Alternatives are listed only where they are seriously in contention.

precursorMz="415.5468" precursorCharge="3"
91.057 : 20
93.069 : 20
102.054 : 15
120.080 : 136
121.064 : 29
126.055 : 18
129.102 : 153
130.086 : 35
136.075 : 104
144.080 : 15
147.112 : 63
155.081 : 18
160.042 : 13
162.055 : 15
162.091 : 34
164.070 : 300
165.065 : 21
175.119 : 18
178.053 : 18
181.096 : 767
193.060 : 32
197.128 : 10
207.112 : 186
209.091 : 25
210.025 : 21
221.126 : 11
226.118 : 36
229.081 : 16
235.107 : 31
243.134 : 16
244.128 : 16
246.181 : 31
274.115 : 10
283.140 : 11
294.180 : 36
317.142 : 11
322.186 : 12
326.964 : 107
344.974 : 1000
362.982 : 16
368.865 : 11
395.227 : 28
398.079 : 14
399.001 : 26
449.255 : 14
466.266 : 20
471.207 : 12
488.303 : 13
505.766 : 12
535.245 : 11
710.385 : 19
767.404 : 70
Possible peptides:
- SFDKGPFATFK (almost certain)
Modified residues: none | Theoretical neutral mass: 1243.6237 Da | Mass error: -4.1 ppm | Share of listed intensity explained: 22% | Bond coverage: 7 of 10 | Protein match: WD repeat-containing protein 82 (WDR82, Q6UXN9) | Location: 178-188 | Protein's organism: Homo sapiens | Order not fixed by the main ion series: S1-F2, D3-K4, P6-F7
Ions assigned:
* 147.112 = y(1)
* 294.180 = y(2)
* 395.227 = y(3)
* 466.266 = y(4)
* 710.385 = y(6)
* 767.404 = y(7)
* 505.766 = y(9)++
* 235.107 = b(2)
* 535.245 = b(5)
* 129.102 = y(1)-H2O
* 130.086 = y(1)-NH3
* 207.112 = a(2)
* 120.080 = immonium F

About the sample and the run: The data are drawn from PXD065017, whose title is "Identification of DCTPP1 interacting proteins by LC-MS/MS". The biological material was derived from Homo sapiens. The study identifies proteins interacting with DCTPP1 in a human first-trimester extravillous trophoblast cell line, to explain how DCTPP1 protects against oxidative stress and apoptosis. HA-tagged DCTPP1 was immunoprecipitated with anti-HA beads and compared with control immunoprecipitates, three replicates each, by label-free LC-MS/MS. Experimental condition: strain: HTR-8/SVneo; material: cell lysate; treatment: anti-HA immunoprecipitation; extract: anti-HA immunoprecipitate, in-gel tryptic digest. Proteolysis was carried out with trypsin. Measurements were performed with Orbitrap Eclipse as the instrument. Multiply charged fragments may be listed at their singly charged m/z, since the data were charge-deconvoluted.